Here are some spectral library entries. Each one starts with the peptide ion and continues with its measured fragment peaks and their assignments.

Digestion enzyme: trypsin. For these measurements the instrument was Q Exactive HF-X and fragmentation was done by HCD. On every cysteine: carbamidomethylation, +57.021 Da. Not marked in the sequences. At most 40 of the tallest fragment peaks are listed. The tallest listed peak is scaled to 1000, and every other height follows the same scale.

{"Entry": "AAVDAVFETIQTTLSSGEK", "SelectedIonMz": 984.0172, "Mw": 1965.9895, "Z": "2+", "peaks": {"120.082": [153, "imm F"],"136.077": 152,"143.083": [147, "b2"],"147.115": [138, "y1"],"159.093": 159,"185.167": 136,"197.131": 151,"201.126": [287, "LS internal"],"213.162": 138,"242.153": [157, "b3"],"258.113": 159,"286.144": [288, "AVD internal"],"300.924": 381,"329.149": 448,"357.181": [433, "b4"],"360.124": 161,"411.229": 229,"420.213": [148, "y4"],"428.219": [955, "b5"],"482.266": 155,"499.295": [148, "a6"],"507.249": [285, "y5"],"527.291": [353, "b6"],"575.287": 136,"661.852": 284,"675.258": 234,"697.371": 258,"721.378": [221, "y7"],"822.434": [267, "y8"],"894.524": 197,"950.494": [419, "y9"],"965.484": 167,"970.616": 191,"1063.573": [364, "y10"],"1164.619": [506, "y11"],"1293.667": [394, "y12"],"1393.724": 240,"1400.728": 149,"1440.738": [1000, "y13"],"1539.815": [258, "y14"]}}
Conf.: very high

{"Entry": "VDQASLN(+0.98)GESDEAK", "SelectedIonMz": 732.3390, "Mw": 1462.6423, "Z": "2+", "peaks": {"101.073": [357, "imm Q"],"129.104": [291, "y1-H2O"],"130.088": [101, "y1-NH3"],"147.115": [254, "y1"],"182.131": 263,"183.115": 184,"200.107": [129, "QA internal"],"200.142": [468, "y2-H2O"],"210.127": 145,"215.105": [175, "b2"],"228.138": 232,"244.096": [238, "DQ internal"],"310.180": 101,"315.135": [169, "DQA internal"],"327.124": 154,"343.167": [430, "b3"],"345.135": 381,"388.140": 95,"408.113": 183,"414.203": [155, "b4"],"549.255": [104, "y5"],"616.284": [178, "y12-H2O^2"],"625.279": 91,"666.289": 91,"666.786": 147,"674.862": 335,"675.361": 407,"675.800": 96,"683.869": 281,"684.382": 118,"688.799": 97,"697.314": 124,"697.805": 91,"735.323": [278, "y7"],"850.354": [1000, "y8"],"963.439": [380, "y9"],"1010.528": 160,"1050.471": [654, "y10"],"1121.516": [333, "y11"],"1122.505": 129}}
Conf.: very high

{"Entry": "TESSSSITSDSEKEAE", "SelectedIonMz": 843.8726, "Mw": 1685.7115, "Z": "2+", "peaks": {"129.104": 89,"136.063": 536,"148.062": [83, "y1"],"168.208": 53,"169.836": 50,"170.972": 45,"197.483": 47,"203.106": [273, "a2"],"217.686": 145,"231.100": [445, "b2"],"288.208": 116,"300.924": 210,"318.133": [98, "b3"],"348.075": 1000,"417.154": 82,"418.068": 109,"418.129": 84,"474.183": 62,"480.307": 53,"497.124": 410,"559.615": 55,"669.827": 101,"674.304": [109, "b7-H2O"],"692.315": [122, "b7"],"779.386": 98,"790.885": 117,"795.925": 96,"807.361": 65,"894.375": [142, "y8"],"954.549": 68,"995.435": [387, "b10"],"1108.515": [71, "y10"],"1195.547": [96, "y11"],"1456.644": [85, "y14"]}}
Conf.: very high